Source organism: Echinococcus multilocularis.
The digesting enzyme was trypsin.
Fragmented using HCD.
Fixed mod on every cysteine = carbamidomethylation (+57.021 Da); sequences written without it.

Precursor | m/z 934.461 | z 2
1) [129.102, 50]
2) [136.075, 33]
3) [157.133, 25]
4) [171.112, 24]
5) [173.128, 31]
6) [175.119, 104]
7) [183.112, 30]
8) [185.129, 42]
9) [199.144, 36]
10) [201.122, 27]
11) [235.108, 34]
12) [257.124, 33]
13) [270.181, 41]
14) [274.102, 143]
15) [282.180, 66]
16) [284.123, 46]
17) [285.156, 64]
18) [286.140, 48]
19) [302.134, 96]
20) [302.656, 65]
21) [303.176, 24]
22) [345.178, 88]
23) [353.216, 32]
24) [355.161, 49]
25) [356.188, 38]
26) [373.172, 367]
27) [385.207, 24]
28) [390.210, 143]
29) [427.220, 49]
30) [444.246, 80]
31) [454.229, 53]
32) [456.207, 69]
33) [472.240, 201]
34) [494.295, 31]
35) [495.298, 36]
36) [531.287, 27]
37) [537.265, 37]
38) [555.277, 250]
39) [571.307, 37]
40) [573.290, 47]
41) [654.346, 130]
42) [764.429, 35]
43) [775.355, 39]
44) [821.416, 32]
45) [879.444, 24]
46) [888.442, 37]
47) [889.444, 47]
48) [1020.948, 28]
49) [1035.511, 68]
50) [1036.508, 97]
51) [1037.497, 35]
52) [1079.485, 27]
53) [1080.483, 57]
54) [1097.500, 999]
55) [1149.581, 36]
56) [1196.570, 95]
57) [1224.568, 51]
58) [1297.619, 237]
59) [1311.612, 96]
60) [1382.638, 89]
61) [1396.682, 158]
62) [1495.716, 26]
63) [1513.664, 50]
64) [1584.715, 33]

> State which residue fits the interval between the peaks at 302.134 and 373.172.
The separation is 71.038, consistent with alanine (A) at residue mass 71.037.

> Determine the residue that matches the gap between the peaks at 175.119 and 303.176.
Gap 128.057: glutamine (Q), residue mass 128.059.

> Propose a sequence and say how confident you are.
VSDAVVTVPAYFNDSQR
Estimated confidence: 99%
Competing matches: none found

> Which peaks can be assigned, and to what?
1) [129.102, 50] [unassigned]
2) [136.075, 33] [imm Y]
3) [157.133, 25] [unassigned]
4) [171.112, 24] [int. AV]
5) [173.128, 31] [int. VT-28]
6) [175.119, 104] [y1]
7) [183.112, 30] [int. VT-18]
8) [185.129, 42] [unassigned]
9) [199.144, 36] [int. VV]
10) [201.122, 27] [int. VT]
11) [235.108, 34] [int. AY]
12) [257.124, 33] [unassigned]
13) [270.181, 41] [int. AVV]
14) [274.102, 143] [int. SDA]
15) [282.180, 66] [unassigned]
16) [284.123, 46] [b3-18]
17) [285.156, 64] [unassigned]
18) [286.140, 48] [int. DAV]
19) [302.134, 96] [b3]
20) [302.656, 65] [unassigned]
21) [303.176, 24] [y2]
22) [345.178, 88] [a4]
23) [353.216, 32] [unassigned]
24) [355.161, 49] [b4-18]
25) [356.188, 38] [unassigned]
26) [373.172, 367] [b4]
27) [385.207, 24] [int. DAVV]
28) [390.210, 143] [y3]
29) [427.220, 49] [unassigned]
30) [444.246, 80] [a5]
31) [454.229, 53] [b5-18]
32) [456.207, 69] [unassigned]
33) [472.240, 201] [b5]
34) [494.295, 31] [unassigned]
35) [495.298, 36] [unassigned]
36) [531.287, 27] [unassigned]
37) [537.265, 37] [unassigned]
38) [555.277, 250] [unassigned]
39) [571.307, 37] [b6]
40) [573.290, 47] [unassigned]
41) [654.346, 130] [b7-18]
42) [764.429, 35] [unassigned]
43) [775.355, 39] [unassigned]
44) [821.416, 32] [unassigned]
45) [879.444, 24] [unassigned]
46) [888.442, 37] [unassigned]
47) [889.444, 47] [unassigned]
48) [1020.948, 28] [unassigned]
49) [1035.511, 68] [unassigned]
50) [1036.508, 97] [unassigned]
51) [1037.497, 35] [unassigned]
52) [1079.485, 27] [y9-18]
53) [1080.483, 57] [y9-17]
54) [1097.500, 999] [y9]
55) [1149.581, 36] [unassigned]
56) [1196.570, 95] [y10]
57) [1224.568, 51] [unassigned]
58) [1297.619, 237] [y11]
59) [1311.612, 96] [unassigned]
60) [1382.638, 89] [unassigned]
61) [1396.682, 158] [y12]
62) [1495.716, 26] [unassigned]
63) [1513.664, 50] [unassigned]
64) [1584.715, 33] [unassigned]
Probable second peptide in the scan: VGQAMASSEEDAYEILR/2 at m/z 934.94, with 285.156 is b3, 764.429 is y6, 1224.568 is y10, 1311.612 is y11, 1382.638 is y12, 1584.715 is y14